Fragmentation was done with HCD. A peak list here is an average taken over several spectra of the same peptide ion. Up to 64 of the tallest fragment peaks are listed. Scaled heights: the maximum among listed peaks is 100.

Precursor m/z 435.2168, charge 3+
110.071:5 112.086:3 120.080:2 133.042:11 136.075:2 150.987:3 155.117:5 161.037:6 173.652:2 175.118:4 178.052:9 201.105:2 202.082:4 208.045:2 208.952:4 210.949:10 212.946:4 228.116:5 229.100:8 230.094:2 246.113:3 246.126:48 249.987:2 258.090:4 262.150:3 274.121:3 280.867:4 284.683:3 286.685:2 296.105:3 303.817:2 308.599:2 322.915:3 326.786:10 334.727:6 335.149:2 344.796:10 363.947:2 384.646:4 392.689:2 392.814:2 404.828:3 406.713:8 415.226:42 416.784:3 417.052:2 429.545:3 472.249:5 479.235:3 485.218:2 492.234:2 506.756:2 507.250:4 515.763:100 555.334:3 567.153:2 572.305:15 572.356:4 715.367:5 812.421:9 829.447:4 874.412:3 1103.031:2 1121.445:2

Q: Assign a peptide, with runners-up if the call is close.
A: C(cam)ISNPC(cam)GLRAR 99%

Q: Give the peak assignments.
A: [(112.086, "R-NH3 immonium"), (133.042, "a1"), (175.118, "y1"), (202.082, "internal-SN"), (230.094, "internal-PC(cam)-CO"), (246.126, "a2"), (258.090, "internal-PC(cam)"), (274.121, "b2"), (286.685, "y5²⁺"), (406.713, "y7-NH3²⁺"), (415.226, "y7²⁺"), (429.545, "precursor-NH3³⁺"), (472.249, "y8²⁺"), (506.756, "y9-H2O²⁺"), (507.250, "y9-NH3²⁺"), (515.763, "y9²⁺"), (555.334, "y5-NH3"), (572.305, "y10²⁺"), (572.356, "y5"), (715.367, "y6-NH3"), (812.421, "y7-NH3"), (829.447, "y7")]

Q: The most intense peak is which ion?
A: The ion observed at m/z 515.763 is y9²⁺. It represents the last 9 residues (SNPCGLRAR), charge 2+.

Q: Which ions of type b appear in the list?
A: b2.